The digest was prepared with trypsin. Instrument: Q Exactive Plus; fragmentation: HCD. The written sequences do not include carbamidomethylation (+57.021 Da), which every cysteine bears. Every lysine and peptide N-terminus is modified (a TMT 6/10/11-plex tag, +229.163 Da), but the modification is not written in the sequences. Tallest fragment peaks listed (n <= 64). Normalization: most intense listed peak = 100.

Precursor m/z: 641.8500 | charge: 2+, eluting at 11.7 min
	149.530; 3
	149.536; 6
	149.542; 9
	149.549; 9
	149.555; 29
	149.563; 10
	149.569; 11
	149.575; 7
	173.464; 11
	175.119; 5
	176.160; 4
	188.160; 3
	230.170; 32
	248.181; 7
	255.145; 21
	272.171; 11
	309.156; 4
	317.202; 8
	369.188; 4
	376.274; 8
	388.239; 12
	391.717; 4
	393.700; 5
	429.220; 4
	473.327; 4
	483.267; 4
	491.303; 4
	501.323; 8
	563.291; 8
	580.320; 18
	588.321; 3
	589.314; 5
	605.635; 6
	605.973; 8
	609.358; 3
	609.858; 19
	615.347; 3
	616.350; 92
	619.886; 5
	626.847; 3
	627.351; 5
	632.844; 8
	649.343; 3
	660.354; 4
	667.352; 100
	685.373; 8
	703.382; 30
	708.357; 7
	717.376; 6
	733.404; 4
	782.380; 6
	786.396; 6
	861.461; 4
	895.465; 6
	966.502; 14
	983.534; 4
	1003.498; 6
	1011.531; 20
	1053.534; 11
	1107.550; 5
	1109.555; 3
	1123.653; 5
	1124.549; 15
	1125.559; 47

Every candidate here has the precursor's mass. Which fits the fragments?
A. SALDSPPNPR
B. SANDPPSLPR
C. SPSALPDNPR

Option: A; peptide: SALDSPPNPR.

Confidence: 99%
Fragment matches: 175.119 y1 | 272.171 y2 | 483.267 y4 | 580.320 y5 | 667.352 y6 | 782.380 y7 | 895.465 y8 | 966.502 y9 | 317.202 b1 | 388.239 b2 | 501.323 b3 | 616.350 b4 | 703.382 b5 | 1011.531 b8 | 255.145 y2-NH3 | 369.188 y3-NH3 | 563.291 y5-NH3 | 649.343 y6-H2O | 685.373 b5-H2O | 473.327 a3 | 983.534 a8 | 632.844 p-H2O^2+ | 309.156 PPN internal | 230.170 cleaved tag